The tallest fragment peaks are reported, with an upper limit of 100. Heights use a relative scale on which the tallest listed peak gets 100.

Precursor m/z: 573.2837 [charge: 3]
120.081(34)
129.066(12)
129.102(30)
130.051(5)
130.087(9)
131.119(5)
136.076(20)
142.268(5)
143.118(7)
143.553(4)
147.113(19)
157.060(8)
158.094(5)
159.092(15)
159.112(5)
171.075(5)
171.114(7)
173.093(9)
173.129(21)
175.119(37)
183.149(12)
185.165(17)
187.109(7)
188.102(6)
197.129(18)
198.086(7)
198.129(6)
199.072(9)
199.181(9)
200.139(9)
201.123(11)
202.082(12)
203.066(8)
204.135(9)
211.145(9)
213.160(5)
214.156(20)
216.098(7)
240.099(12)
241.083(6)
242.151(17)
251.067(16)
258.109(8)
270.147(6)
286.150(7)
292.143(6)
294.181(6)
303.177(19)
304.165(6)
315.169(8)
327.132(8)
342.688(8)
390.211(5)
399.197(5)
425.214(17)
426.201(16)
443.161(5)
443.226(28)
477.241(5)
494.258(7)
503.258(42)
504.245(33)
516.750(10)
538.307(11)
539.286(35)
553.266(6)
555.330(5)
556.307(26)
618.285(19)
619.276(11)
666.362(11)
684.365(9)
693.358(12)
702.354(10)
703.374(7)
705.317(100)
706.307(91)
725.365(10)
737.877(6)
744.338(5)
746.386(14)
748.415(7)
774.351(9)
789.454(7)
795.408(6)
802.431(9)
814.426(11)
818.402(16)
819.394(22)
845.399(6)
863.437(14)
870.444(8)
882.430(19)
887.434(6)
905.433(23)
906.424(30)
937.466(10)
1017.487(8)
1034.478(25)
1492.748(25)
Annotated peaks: 706.31: y6, 175.12: y1, 539.29: b5-17, 504.25: y4, 906.42: y8, 443.23: b4, 556.31: b5, 1034.48: y9, 819.39: y7, 214.16: a2, 882.43: b8-17, 425.21: b4-18, 242.15: b2, 426.20: b4-17, 666.36: b6-18, 538.31: b5-18, 619.28: y5, 684.37: b6, 315.17: internal ISN, 304.17: y2, 795.41: y14^2, 158.09: y1-17
Proposed peptide: QISNLQQSISDAEQ[Deamidated]R, 0.70; QISNLQQ[Deamidated]SISDAEQR, 0.20
Protein match: Keratin, type II cytoskeletal 1 (KRT1, P04264) | Protein positions: 418-432 | Species: Homo sapiens

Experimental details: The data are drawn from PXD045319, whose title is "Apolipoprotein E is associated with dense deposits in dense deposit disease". Source species: Homo sapiens. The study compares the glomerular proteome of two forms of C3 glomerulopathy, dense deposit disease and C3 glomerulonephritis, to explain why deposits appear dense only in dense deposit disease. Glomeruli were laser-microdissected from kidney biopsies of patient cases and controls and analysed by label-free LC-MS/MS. Sample details: material: laser-microdissected glomeruli (FFPE kidney biopsy). The enzyme used for digestion was trypsin.